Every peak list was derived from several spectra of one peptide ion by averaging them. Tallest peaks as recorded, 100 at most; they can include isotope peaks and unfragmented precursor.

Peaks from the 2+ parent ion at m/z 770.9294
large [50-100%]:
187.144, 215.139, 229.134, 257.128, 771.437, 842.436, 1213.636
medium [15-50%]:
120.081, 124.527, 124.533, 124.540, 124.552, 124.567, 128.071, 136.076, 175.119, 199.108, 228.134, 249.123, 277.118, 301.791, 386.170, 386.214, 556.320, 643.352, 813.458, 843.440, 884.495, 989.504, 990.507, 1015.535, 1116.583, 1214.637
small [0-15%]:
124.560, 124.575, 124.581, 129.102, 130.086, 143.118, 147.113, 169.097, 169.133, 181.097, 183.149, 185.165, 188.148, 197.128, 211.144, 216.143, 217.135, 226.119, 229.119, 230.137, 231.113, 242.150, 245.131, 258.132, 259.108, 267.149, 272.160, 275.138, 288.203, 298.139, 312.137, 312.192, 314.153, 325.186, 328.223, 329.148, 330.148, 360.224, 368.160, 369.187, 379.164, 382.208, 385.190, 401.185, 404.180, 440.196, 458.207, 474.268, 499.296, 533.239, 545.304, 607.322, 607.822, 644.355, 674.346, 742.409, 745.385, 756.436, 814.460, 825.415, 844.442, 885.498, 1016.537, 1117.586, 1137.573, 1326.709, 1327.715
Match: TLLPTMAGISGLPNR
Match confidence: 99%
Modifications: none; Theoretical neutral mass: 1539.8443 Da; Share of listed intensity explained: 41%; Backbone bonds with an ion: 12 of 14; From protein: Inner membrane protein YghB (yghB, P0AA60); Location: 137-151; Residues whose order the peaks leave open: T1-L2, P13-N14
Fragment annotation: 175.12 y_1, 386.21 y_3, 499.30 y_4, 556.32 y_5, 643.35 y_6, 756.44 y_7, 813.46 y_8, 884.50 y_9, 1015.54 y_10, 1116.58 y_11, 1213.64 y_12, 607.32 y_12(2+), 1326.71 y_13, 215.14 b_2, 328.22 b_3, 369.19 y_3-NH3, 197.13 b_2-H2O, 187.14 a_2, 242.15 int(AGI), 312.14 int(PTM-H2O), 312.19 int(LPT), 325.19 int(LPN), 330.15 int(PTM), 382.21 int(GLPN), 401.19 int(PTMA), 458.21 int(PTMAG), 188.15 a_2 13C, 216.14 b_2 13C, 607.82 y_12(2+) 13C, 644.36 y_6 13C, 814.46 y_8 13C, 885.50 y_9 13C, 1016.54 y_10 13C, 1117.59 y_11 13C, 1214.64 y_12 13C, 1327.72 y_13 13C

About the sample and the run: The sample derives from Escherichia coli. Ions fragmented via HCD.